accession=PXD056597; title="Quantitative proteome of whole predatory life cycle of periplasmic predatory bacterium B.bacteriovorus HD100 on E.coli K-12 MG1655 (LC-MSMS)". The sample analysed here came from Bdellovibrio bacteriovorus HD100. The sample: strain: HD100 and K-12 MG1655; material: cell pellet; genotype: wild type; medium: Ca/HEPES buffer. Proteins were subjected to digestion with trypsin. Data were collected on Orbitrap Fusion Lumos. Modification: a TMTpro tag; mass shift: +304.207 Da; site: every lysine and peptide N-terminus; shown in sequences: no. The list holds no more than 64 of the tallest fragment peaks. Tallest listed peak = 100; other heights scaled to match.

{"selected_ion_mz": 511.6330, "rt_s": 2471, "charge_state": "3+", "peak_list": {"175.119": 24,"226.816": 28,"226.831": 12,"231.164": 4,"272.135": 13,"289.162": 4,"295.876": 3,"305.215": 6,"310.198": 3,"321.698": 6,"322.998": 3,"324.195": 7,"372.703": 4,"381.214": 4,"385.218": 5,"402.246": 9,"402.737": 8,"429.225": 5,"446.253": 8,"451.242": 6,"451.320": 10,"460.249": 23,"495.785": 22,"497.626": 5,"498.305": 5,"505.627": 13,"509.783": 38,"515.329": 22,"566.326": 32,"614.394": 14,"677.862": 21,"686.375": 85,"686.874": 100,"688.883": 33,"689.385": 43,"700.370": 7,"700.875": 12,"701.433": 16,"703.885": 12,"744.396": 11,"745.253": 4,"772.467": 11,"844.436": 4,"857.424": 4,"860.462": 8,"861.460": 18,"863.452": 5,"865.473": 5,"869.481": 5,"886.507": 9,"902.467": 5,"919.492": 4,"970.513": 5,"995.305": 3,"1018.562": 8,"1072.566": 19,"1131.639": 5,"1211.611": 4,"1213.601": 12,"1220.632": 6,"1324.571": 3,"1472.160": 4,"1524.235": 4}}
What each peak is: 175.119 = y1+ +R, 289.162 = y2+ +N, 402.246 = y3+ +L, 515.329 = y4+ +I, 614.394 = y5+ +V, 701.433 = y6+ +S, 772.467 = y7+ +A, 886.507 = y8+ +N, 1072.566 = y10+ +GE, 231.164 = b1++ +R, 324.195 = b3++ +GE, 381.214 = b4++ +N, 919.492 = b6+ +AS, 460.249 = b6++, 1018.562 = b7+ +V, 509.783 = b7++, 1131.639 = b8+ +I, 566.326 = b8++, 272.135 = y2-NH3+, 385.218 = y3-NH3+, 498.305 = y4-NH3+, 869.481 = y8-NH3+, 744.396 = b4-NH3+, 372.703 = b4-NH3++, 902.467 = b6-NH3+, 451.242 = b6-H2O++, 505.627 = precursor-H2O+++, 305.215 = tag ion
Best candidate: RGENASVILNR
Certainty: confident, 99%
Also possible: none
Modifications: only the fixed ones
Theoretical neutral mass: 1531.8755 Da
Mass error: +1.1 ppm
Bonds covered: 9 of 10
Source protein: DNA gyrase subunit A (gyrA, Q6MRR7)
Organism: Bdellovibrio bacteriovorus
Neutral mass: 1531.877 Da
Residues whose order the peaks leave open: G2-E3